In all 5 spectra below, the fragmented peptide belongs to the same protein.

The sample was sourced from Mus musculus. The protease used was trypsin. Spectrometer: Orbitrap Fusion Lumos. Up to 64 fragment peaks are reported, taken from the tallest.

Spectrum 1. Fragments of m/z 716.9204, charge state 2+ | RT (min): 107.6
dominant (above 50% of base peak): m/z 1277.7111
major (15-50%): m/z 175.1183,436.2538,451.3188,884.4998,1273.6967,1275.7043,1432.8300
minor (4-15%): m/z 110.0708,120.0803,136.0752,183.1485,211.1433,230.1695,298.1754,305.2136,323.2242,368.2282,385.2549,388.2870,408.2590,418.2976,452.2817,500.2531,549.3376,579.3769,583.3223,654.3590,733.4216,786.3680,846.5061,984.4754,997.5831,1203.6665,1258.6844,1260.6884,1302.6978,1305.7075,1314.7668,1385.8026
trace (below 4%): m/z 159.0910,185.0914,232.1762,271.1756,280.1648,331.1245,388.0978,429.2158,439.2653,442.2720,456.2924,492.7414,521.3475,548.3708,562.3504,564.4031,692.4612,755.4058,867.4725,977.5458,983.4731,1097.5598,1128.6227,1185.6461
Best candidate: [+304.2071]-MLPSLMAPLR (almost certain, 99%)
Labelled peaks:
* 175.1183 = y1
* 271.1756 = y2-NH3
* 280.1648 = LPS-H2O internal
* 298.1754 = LPS internal
* 305.2136 = cleaved tag
* 368.2282 = y3-NH3
* 385.2549 = y3
* 408.2590 = a1
* 429.2158 = PSLM internal
* 436.2538 = b1
* 439.2653 = y4-NH3
* 456.2924 = y4
* 500.2531 = PSLMA internal
* 521.3475 = a2
* 549.3376 = b2
* 733.4216 = b4
* 846.5061 = b5
* 867.4725 = y8-NH3
* 884.4998 = y8
* 977.5458 = b6
* 997.5831 = y9
* 1432.8300 = precursor

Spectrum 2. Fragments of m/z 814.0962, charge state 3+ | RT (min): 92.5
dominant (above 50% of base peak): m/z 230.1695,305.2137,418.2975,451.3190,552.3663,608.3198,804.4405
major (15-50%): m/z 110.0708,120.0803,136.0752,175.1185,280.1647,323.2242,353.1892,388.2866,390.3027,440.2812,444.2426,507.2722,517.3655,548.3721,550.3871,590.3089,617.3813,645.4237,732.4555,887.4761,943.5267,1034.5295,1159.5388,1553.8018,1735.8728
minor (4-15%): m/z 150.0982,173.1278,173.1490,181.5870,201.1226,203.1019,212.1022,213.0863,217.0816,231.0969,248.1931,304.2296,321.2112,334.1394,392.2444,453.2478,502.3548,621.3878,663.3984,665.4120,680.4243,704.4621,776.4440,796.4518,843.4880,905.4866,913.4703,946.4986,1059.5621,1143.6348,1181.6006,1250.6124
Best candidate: [+304.2071]-SDTPVTEFSLDTYQTK[+304.2071] (almost certain, 99%)
Labelled peaks:
* 120.0803 = imm. F
* 136.0752 = imm. Y
* 305.2137 = cleaved tag
* 392.2444 = b1
* 451.3190 = y1
* 507.2722 = b2
* 552.3663 = y2
* 590.3089 = b3-H2O
* 608.3198 = b3
* 663.3984 = y3-NH3
* 680.4243 = y3
* 776.4440 = a5
* 804.4405 = b5
* 843.4880 = y4
* 887.4761 = b6-H2O
* 905.4866 = b6
* 1034.5295 = b7
* 1059.5621 = y6
* 1181.6006 = b8
* 1250.6124 = b9-H2O

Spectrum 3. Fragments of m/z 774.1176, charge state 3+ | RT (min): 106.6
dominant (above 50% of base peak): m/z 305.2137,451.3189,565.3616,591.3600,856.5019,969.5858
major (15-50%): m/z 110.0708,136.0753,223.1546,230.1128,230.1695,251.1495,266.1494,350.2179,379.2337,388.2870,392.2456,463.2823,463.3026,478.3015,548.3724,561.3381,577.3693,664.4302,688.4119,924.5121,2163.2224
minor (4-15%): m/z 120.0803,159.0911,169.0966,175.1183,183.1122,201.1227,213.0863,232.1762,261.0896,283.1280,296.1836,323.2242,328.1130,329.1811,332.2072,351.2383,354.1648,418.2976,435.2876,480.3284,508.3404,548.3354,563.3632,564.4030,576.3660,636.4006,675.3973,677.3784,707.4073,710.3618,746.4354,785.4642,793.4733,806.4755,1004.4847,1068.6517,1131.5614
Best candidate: HIVLQPPAIVTQVMEVNK[+304.2071] (almost certain, 99%)
Labelled peaks:
* 110.0708 = imm. H
* 169.0966 = PA internal
* 183.1122 = VT-H2O internal
* 201.1227 = VT internal
* 223.1546 = a2
* 230.1128 = TQ internal
* 251.1495 = b2
* 261.0896 = ME internal
* 266.1494 = PPA internal
* 296.1836 = b5^2+
* 305.2137 = cleaved tag
* 329.1811 = VTQ internal
* 332.2072 = b3-H2O
* 350.2179 = b3
* 379.2337 = PPAI internal
* 451.3189 = y1
* 463.3026 = b4
* 478.3015 = PPAIV internal
* 548.3354 = y2-NH3
* 563.3632 = a5
* 565.3616 = y2
* 591.3600 = b5
* 664.4302 = y3
* 688.4119 = b6
* 785.4642 = b7
* 793.4733 = y4
* 856.5019 = b8
* 924.5121 = y5
* 969.5858 = b9
* 1068.6517 = b10

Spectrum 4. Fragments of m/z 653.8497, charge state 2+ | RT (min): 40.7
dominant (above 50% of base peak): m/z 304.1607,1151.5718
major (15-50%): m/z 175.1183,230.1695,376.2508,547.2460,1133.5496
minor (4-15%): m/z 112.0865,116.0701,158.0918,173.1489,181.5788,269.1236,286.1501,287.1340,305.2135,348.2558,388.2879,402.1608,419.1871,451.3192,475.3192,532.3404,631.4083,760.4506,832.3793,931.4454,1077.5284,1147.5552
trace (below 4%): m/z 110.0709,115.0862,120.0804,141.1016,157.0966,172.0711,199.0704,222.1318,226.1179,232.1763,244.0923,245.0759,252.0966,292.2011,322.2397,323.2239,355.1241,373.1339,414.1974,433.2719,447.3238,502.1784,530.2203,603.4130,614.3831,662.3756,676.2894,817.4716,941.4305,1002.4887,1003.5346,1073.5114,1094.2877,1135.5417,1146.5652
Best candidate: [+304.2071]-AVGVEGADER (almost certain, 99%)
Labelled peaks:
* 112.0865 = imm. R-NH3
* 157.0966 = VG internal
* 158.0918 = y1-NH3
* 175.1183 = y1
* 244.0923 = GAD internal
* 245.0759 = DE internal
* 286.1501 = y2-H2O
* 287.1340 = y2-NH3
* 304.1607 = y2
* 305.2135 = cleaved tag
* 348.2558 = a1
* 373.1339 = EGAD internal
* 376.2508 = b1
* 402.1608 = y3-NH3
* 419.1871 = y3
* 447.3238 = a2
* 475.3192 = b2
* 530.2203 = y5-NH3
* 532.3404 = b3
* 547.2460 = y5
* 603.4130 = a4
* 631.4083 = b4
* 676.2894 = y6
* 760.4506 = b5
* 817.4716 = b6
* 832.3793 = y8
* 931.4454 = y9
* 1003.5346 = b8

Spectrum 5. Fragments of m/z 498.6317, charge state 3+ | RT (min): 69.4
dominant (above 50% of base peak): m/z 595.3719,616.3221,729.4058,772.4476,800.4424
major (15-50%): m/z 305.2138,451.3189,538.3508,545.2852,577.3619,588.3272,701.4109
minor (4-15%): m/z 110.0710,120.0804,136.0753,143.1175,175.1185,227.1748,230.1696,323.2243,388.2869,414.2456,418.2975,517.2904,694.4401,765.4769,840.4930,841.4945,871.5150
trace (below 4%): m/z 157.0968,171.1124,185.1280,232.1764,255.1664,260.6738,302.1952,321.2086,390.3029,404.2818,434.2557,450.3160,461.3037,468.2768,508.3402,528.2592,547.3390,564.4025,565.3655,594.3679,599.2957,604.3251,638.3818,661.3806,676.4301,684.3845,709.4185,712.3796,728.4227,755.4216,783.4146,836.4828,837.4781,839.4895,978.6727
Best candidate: RGSIMALAVGSK[+304.2071] (almost certain, 99%)
Labelled peaks:
* 143.1175 = AV-CO internal
* 157.0968 = VG internal
* 171.1124 = AV internal
* 185.1280 = AL internal
* 260.6738 = y2-H2O^2+
* 305.2138 = cleaved tag
* 414.2456 = b4
* 451.3189 = y1
* 517.2904 = a5
* 528.2592 = b5-NH3
* 538.3508 = y2
* 545.2852 = b5
* 577.3619 = y3-H2O
* 588.3272 = a6
* 595.3719 = y3
* 599.2957 = b6-NH3
* 616.3221 = b6
* 676.4301 = y4-H2O
* 694.4401 = y4
* 701.4109 = a7
* 712.3796 = b7-NH3
* 729.4058 = b7
* 765.4769 = y5
* 772.4476 = a8
* 783.4146 = b8-NH3
* 800.4424 = b8

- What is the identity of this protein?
  Collagen alpha-3(VI) chain (Col6a3, E9PWQ3).